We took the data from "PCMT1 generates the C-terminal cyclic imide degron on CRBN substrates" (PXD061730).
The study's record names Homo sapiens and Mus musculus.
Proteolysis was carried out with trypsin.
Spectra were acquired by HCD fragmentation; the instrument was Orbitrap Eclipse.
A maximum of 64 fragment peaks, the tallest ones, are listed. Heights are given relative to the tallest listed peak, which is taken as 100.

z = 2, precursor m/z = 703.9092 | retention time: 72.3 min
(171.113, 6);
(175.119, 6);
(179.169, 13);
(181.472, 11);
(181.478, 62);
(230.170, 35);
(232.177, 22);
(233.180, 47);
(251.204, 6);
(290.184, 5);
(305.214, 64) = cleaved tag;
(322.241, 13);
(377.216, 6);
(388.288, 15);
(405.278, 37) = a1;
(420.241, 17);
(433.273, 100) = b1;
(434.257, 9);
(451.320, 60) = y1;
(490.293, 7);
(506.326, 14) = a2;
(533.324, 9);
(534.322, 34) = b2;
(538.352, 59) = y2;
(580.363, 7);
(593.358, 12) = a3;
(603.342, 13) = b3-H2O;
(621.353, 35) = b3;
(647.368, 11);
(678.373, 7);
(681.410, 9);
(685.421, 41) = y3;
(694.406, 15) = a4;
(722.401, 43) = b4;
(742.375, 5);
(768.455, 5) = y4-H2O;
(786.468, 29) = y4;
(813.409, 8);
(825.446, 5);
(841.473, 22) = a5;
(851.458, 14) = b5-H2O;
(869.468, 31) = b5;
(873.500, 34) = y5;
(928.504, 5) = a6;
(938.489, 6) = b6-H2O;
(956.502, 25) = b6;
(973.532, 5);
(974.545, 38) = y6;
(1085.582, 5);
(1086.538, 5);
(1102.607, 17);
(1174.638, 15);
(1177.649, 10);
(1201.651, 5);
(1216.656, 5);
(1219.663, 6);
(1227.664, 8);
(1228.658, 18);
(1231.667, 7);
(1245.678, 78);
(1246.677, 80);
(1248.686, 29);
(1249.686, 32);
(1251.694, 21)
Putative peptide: (+304.21)-QTSTFSK(+304.21) (very high)
Calculated monoisotopic mass: 1405.8062 Da
Precursor error: -1.7 ppm
Intensity explained: 52%
Bonds covered: 6 of 6
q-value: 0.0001
Measured neutral mass: 1405.804 Da